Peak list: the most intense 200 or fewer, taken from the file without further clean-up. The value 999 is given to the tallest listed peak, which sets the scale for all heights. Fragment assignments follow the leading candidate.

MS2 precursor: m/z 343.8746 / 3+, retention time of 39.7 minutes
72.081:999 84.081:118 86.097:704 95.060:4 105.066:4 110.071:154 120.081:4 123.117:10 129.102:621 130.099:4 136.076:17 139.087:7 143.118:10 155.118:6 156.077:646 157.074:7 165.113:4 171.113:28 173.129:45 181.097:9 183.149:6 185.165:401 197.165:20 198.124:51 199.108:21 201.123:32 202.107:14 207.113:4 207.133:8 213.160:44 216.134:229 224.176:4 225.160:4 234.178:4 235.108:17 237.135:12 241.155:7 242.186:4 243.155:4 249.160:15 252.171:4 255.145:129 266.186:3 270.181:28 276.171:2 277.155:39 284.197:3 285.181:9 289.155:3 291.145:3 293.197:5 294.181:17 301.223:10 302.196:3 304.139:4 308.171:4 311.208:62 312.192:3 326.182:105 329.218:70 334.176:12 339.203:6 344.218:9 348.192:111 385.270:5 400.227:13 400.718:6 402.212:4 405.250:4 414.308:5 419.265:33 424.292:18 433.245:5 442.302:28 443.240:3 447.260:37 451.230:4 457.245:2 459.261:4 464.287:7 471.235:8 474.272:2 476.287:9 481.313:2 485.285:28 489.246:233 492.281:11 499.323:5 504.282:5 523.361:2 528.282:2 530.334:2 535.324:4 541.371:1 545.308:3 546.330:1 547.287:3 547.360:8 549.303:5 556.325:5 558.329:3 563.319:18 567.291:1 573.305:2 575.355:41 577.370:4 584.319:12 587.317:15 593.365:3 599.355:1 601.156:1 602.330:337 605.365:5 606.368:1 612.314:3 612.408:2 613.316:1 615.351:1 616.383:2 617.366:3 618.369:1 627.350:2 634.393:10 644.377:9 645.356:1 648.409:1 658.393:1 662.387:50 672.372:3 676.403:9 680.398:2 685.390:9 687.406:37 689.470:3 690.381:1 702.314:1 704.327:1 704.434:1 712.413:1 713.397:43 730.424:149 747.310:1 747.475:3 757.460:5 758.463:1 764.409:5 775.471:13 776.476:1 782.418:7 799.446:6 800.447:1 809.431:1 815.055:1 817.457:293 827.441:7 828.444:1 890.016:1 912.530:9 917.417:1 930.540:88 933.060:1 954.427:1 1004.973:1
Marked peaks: immonium V at 72.081 | immonium K-17 at 84.081 | immonium L/I at 86.097 | immonium H at 110.071 | immonium Y at 136.076 | int(AV-28) at 143.118 | y1 at 156.077 | int(AV) at 171.113 | int(IS-28) at 173.129 | a2 at 185.165 | int(SK-18) at 198.124 | int(IS) at 201.123 | int(YA-28) at 207.113 | b2 at 213.160 | int(SK) at 216.134 | int(YA) at 235.108 | y2-18 at 237.135 | int(KL) at 242.186 | int(LY-28) at 249.160 | y2 at 255.145 | int(LY) at 277.155 | y3-18 at 308.171 | int(ISK-18) at 311.208 | y3 at 326.182 | int(ISK) at 329.218 | int(YAV) at 334.176 | int(LYA) at 348.192 | y7-18^2 at 400.227 | y7-17^2 at 400.718 | int(KLY) at 405.250 | int(ISKL) at 442.302 | int(LYAV) at 447.260 | y4-18 at 471.235 | int(KLYA) at 476.287 | y4 at 489.246 | int(SKLY) at 492.281 | b5-18 at 523.361 | b5 at 541.371 | y5 at 602.330 | b6-17 at 687.406 | b6 at 704.434 | y6-17 at 713.397 | y6 at 730.424 | a7 at 747.475 | b7-18 at 757.460 | b7-18 13C at 758.463 | b7 at 775.471 | b7 13C at 776.476 | y7-18 at 799.446 | y7-18 13C at 800.447 | y7 at 817.457 | y8-18 at 912.530 | y8 at 930.540
Candidates, best first:
1) VISKLYAVH (prob. 99%)
Mods: none
Mass error: +0.1 ppm
Intensity explained: 81%
Backbone bonds with an ion: 8 of 8
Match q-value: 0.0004
Protein match: T-complex protein 1 subunit theta (CCT8, P50990)

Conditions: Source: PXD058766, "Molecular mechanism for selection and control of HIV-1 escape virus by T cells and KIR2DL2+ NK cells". The study's record names Homo sapiens and Human immunodeficiency virus 1. Take into account that no protease digestion was applied to these peptides. The instrument used was Q Exactive HF.